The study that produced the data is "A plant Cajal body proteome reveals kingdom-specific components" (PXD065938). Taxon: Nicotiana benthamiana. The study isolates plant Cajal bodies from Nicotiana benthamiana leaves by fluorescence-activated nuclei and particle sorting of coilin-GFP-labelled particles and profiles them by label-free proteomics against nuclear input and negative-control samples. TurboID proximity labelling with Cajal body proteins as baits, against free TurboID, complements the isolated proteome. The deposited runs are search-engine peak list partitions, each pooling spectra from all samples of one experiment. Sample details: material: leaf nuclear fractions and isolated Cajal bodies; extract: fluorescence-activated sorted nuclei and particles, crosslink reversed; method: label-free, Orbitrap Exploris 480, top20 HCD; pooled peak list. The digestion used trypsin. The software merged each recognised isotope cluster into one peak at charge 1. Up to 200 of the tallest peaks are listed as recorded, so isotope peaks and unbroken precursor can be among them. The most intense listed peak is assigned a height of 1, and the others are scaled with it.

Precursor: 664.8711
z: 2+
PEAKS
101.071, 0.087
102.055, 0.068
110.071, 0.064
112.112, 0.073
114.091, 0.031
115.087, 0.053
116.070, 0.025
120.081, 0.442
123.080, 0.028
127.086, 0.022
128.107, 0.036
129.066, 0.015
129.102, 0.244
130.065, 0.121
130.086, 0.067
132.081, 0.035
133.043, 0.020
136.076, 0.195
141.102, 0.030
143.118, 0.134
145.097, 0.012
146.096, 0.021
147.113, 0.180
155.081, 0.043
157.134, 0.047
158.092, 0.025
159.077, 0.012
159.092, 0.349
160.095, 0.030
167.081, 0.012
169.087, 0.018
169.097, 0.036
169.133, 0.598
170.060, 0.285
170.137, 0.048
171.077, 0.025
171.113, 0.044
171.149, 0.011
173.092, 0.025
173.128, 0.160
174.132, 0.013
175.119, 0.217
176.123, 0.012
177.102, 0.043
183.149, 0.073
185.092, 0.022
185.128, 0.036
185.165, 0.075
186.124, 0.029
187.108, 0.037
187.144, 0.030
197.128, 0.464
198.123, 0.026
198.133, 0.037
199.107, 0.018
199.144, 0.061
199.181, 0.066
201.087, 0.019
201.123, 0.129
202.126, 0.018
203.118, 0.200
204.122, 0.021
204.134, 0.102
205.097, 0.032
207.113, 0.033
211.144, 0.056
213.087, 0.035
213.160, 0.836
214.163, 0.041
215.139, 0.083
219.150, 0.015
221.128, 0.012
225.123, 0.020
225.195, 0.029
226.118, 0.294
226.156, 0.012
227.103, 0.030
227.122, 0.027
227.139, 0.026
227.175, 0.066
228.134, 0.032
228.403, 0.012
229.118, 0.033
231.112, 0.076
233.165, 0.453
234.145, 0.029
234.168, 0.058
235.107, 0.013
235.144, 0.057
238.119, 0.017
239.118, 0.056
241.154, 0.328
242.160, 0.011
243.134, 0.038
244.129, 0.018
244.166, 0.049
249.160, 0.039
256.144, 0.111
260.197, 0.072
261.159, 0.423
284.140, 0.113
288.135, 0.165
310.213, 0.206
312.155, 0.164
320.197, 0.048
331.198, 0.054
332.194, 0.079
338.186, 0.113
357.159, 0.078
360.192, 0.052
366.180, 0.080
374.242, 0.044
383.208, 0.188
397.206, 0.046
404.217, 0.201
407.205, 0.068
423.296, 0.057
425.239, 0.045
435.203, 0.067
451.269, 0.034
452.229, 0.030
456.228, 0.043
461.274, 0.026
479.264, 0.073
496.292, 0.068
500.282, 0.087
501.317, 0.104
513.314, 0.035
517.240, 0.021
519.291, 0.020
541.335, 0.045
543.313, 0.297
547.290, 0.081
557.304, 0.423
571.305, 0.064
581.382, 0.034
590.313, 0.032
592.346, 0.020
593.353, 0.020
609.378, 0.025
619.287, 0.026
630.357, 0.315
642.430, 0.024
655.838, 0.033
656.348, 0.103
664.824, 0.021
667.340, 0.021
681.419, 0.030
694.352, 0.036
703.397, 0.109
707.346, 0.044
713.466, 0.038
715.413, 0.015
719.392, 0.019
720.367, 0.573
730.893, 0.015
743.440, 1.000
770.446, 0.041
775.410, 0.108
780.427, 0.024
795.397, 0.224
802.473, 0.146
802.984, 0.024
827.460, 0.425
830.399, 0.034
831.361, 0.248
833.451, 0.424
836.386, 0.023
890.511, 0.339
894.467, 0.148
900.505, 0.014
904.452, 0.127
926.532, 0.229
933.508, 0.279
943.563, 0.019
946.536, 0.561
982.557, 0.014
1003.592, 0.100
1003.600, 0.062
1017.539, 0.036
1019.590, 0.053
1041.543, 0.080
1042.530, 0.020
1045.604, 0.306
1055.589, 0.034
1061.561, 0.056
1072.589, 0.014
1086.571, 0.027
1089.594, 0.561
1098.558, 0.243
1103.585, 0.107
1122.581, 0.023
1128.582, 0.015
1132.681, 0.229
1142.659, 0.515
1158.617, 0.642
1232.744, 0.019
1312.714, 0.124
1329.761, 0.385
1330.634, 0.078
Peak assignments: 147.113 y1 +K; 204.134 y2 +G; 332.194 y4 +GA; 500.282 y6 +PA; 557.304 y7 +G; 720.367 y8 +Y; 833.451 y9 +L; 946.536 y10 +L; 1045.604 y11 +V; 1142.659 y12 +P; 284.140 b2 +WP; 383.208 b3 +V; 496.292 b4 +L; 609.378 b5 +L; 129.102 y1-18; 130.086 y1-17; 186.124 y2-18; 187.108 y2-17; 256.144 a2; 581.382 a5; 226.118 int(GPA); 310.213 int(PVL); 423.296 int(PVLL); 136.076 Y immonium; 159.092 W immonium; 160.095 W immonium iso1; 227.122 int(GPA) iso1
Candidate sequences:
1. WPVLLYGPAGAGK	99%
PTMs: none; Elemental formula: C65H97N15O15; Backbone bonds with an ion: 10 of 12; Order not fixed by the main ion series: P8-A9, G10-A11